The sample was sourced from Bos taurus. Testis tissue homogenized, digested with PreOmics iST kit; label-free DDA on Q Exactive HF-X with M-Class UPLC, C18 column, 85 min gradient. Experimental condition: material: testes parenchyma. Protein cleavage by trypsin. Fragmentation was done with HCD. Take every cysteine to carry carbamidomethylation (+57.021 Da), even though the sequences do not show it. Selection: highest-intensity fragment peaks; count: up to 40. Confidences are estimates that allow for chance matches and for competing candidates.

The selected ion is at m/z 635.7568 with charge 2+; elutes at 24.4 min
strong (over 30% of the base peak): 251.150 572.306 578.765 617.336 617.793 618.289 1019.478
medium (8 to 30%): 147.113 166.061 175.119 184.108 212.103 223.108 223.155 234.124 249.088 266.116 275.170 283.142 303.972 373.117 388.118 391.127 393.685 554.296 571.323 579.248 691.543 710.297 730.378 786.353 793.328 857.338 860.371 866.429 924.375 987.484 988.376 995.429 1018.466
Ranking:
1. NPAMM(+15.99)QEM(+15.99)MR | 50%
2. NPAMM(+15.99)QEMM(+15.99)R | 40%
Measured neutral mass: 1269.499 Da
Fragment assignments, taking the likeliest candidate: 175.12 y(1), 710.30 y(5), 857.34 y(6), 988.38 y(7), 212.10 b(2), 283.14 b(3), 924.38 y(7)-CH4SO, 266.12 b(3)-NH3, 184.11 a(2)